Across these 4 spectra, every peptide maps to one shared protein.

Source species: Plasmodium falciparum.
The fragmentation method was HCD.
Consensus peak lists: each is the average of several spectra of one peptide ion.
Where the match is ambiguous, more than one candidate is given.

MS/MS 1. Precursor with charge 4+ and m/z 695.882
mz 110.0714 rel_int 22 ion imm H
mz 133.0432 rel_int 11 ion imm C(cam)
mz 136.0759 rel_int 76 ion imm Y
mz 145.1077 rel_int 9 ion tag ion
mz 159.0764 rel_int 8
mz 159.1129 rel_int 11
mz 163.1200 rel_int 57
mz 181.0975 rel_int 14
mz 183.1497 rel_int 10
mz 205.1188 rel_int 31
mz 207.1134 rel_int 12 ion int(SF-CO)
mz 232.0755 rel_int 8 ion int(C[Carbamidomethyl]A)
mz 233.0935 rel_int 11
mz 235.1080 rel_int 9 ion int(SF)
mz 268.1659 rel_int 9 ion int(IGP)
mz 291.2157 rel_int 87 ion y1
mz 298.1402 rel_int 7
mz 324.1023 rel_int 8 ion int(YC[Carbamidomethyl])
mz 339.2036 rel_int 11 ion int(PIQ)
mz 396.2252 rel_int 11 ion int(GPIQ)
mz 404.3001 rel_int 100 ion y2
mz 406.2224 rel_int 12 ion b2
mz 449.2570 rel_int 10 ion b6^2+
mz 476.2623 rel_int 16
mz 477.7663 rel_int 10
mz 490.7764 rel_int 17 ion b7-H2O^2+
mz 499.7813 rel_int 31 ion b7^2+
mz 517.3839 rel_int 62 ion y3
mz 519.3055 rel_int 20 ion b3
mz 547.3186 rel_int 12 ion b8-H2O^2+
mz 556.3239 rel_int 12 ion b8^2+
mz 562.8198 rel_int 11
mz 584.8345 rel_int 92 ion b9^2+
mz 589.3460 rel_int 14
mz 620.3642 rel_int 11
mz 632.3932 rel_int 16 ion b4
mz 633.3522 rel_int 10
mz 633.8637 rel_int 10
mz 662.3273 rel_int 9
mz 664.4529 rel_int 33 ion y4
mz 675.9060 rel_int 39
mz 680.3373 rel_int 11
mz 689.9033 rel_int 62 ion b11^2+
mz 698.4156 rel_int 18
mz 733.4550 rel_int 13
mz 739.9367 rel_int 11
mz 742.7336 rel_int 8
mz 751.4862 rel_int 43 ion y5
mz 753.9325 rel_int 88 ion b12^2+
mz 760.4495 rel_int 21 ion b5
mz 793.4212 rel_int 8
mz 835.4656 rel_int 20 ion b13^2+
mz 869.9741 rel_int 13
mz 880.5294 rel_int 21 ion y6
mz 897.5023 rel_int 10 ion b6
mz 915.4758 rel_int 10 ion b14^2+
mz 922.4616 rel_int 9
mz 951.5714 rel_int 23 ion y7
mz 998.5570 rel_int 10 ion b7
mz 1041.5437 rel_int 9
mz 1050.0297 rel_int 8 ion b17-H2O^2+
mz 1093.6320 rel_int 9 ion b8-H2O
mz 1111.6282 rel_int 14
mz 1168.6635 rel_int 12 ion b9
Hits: {"[iTRAQ4plex]-NFIIQHTIGPIQYC[Carbamidomethyl]AESFLLK[iTRAQ4plex]": "99%"}

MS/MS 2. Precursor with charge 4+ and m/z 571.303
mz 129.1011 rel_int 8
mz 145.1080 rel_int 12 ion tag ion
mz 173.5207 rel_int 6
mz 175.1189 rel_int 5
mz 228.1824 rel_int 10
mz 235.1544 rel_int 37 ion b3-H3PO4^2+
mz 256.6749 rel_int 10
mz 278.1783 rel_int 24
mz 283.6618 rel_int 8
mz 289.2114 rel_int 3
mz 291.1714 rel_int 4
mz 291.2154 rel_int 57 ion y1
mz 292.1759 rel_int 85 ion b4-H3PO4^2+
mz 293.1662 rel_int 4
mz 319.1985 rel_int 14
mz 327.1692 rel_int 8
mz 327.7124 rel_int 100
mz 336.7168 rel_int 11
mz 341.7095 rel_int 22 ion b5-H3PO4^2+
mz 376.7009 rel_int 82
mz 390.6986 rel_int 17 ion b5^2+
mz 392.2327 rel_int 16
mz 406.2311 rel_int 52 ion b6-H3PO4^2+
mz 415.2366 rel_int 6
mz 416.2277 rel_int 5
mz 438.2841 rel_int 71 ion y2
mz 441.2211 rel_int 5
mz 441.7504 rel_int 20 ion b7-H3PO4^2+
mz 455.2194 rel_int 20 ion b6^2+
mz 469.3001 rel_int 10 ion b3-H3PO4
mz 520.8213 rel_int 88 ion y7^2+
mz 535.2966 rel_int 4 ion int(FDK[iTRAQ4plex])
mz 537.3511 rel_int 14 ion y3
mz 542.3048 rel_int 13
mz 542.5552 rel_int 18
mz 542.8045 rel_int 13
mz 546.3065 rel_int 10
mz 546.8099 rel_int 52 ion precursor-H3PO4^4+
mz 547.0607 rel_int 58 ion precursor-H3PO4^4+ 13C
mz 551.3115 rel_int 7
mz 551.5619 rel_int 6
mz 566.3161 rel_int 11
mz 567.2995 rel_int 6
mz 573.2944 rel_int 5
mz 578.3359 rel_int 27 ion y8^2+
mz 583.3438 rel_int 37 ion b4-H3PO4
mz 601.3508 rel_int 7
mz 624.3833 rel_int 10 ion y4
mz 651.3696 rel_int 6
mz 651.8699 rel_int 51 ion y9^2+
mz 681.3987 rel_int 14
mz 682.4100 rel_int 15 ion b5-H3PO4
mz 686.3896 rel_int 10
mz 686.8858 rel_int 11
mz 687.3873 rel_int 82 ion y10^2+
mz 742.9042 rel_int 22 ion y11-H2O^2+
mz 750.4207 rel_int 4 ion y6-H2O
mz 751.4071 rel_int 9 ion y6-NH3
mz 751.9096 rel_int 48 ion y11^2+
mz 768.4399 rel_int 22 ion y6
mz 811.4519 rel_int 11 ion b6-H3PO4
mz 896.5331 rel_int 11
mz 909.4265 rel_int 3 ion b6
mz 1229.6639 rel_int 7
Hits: {"[iTRAQ4plex]-RVS[Phospho]NVEAFDK[iTRAQ4plex]SGSVFK[iTRAQ4plex]": "99%"}

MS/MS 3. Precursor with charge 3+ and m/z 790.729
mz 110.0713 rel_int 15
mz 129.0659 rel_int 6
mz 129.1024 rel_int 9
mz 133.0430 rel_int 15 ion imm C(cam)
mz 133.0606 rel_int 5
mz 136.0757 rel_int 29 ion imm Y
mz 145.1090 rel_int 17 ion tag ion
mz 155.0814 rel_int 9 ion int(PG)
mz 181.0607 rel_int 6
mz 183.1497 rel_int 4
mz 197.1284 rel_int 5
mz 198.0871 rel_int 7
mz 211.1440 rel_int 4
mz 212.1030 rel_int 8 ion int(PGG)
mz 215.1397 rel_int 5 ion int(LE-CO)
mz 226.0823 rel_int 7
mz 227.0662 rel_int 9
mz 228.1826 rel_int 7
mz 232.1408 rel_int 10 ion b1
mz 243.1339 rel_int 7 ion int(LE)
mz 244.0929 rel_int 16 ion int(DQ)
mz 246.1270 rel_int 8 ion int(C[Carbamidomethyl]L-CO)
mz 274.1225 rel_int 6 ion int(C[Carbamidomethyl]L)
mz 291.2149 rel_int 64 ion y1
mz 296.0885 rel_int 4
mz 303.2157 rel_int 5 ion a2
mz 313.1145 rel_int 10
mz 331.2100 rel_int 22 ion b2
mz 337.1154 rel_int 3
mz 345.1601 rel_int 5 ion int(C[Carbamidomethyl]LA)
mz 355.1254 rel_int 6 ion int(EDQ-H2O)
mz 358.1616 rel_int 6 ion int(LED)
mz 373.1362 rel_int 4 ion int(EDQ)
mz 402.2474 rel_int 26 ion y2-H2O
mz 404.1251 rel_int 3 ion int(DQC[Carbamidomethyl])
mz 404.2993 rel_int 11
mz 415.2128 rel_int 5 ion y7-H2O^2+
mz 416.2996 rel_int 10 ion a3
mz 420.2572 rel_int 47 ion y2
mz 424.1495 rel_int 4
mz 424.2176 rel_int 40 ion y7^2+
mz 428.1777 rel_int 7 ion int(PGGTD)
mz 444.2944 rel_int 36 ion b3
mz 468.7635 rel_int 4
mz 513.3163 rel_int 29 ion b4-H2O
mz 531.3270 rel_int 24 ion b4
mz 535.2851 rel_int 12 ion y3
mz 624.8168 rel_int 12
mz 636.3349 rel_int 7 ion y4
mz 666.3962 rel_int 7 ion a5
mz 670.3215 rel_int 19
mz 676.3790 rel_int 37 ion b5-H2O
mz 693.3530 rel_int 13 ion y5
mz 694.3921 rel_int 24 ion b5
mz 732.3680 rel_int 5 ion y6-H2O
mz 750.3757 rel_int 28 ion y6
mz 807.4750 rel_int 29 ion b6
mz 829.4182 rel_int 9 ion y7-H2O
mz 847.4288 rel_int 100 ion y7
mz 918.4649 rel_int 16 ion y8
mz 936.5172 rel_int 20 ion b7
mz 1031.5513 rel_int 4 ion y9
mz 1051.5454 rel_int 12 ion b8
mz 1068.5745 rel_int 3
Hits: {"[iTRAQ4plex]-SVLSYLEDQC[Carbamidomethyl]LAPGGTDEK[iTRAQ4plex]": "99%"}

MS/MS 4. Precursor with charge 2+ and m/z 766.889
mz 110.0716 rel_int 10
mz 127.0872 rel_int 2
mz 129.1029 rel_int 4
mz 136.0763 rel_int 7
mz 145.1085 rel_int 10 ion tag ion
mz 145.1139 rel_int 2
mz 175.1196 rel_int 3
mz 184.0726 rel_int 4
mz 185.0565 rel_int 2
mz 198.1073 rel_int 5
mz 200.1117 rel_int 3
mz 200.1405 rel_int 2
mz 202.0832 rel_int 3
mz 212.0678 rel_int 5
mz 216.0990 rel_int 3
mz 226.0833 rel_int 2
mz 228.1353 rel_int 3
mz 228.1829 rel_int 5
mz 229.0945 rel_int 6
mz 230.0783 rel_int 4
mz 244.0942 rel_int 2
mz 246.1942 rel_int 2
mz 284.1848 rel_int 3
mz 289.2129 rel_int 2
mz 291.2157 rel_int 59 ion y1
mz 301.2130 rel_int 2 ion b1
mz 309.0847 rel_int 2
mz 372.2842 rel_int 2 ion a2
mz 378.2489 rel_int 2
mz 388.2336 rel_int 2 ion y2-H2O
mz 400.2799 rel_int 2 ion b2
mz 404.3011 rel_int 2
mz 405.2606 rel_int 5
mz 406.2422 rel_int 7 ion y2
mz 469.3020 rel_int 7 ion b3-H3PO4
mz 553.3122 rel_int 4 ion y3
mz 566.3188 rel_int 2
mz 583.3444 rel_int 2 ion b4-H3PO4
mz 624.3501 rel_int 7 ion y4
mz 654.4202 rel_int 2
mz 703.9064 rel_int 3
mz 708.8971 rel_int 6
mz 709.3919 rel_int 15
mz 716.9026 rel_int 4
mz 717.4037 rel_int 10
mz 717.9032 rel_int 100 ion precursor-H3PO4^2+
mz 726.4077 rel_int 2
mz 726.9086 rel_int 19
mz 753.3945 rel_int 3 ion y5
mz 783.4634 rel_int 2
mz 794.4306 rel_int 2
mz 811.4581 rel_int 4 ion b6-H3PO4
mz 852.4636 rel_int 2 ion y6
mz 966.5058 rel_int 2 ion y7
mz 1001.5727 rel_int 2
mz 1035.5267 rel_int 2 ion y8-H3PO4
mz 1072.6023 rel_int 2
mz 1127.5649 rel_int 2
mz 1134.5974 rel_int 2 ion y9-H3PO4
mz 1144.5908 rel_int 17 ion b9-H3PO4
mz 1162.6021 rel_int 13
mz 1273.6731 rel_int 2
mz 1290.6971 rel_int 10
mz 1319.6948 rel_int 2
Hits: {"[iTRAQ4plex]-RVS[Phospho]NVEAFDK[iTRAQ4plex]": "99%"}

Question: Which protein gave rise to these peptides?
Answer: Myosin-A (MyoA, Q8IDR3).

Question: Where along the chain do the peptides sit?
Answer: RVSNVEAFDK (17-26), RVSNVEAFDKSGSVFK (17-32), SVLSYLEDQCLAPGGTDEK (537-555), NFIIQHTIGPIQYCAESFLLK (580-600).

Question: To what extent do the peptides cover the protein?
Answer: The peptides include 56 of the 818 residues of the protein (7%).